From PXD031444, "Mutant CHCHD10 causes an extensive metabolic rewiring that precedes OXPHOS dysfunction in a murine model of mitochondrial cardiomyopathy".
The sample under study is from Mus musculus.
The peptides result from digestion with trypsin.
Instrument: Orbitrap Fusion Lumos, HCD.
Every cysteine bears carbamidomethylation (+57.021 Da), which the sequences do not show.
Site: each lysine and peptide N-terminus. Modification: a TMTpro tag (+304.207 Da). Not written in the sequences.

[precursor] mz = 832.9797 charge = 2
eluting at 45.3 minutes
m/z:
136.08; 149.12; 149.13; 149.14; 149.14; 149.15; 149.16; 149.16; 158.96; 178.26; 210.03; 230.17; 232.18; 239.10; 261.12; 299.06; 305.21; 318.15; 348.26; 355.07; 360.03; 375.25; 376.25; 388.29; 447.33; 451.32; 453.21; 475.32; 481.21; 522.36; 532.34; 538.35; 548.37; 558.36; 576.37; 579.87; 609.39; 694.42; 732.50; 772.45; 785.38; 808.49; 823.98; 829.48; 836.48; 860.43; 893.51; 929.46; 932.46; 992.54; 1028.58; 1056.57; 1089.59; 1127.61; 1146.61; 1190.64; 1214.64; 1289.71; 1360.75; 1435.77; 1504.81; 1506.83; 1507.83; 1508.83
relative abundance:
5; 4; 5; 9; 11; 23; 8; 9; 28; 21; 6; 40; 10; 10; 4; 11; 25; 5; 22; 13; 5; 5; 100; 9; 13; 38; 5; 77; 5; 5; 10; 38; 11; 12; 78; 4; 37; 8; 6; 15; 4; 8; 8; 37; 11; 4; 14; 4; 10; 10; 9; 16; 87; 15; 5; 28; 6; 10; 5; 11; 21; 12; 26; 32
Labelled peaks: y1 +K (451.32), y2 +S (538.35), y3 +A (609.39), y4 +Y (772.45), y5 +G (829.48), y6 +Y (992.54), y7 +P (1089.59), y8 +T (1190.64), y9 +V (1289.71), b1 +A (376.25), b2 +V (475.32), b3 +T (576.37), b5 +PY (836.48), b6 +G (893.51), b7 +Y (1056.57), b8 +A (1127.61), b9 +S (1214.64), b3-H2O (558.36), a1 (348.26), a2 (447.33), a3 (548.37), a5 (808.49), a7 (1028.58), precursor-H2O²⁺ (823.98), PY internal (261.12), PYG internal (318.15), PYGY internal (481.21), immonium Y (136.08), whole tag (305.21)
Putative IDs:
1. AVTPYGYASK, firm, 99%
Formula: C65[13C]14H123N13[15N]4O21
Monoisotopic mass: 1663.9431 Da
Precursor error: +1.1 ppm
Matched intensity: 65%
Source protein: Myomesin-1 (Myom1, Q62234)
Species: Mus musculus
Precursor neutral mass: 1663.945 Da
Peptide ends: one end was not made by the enzyme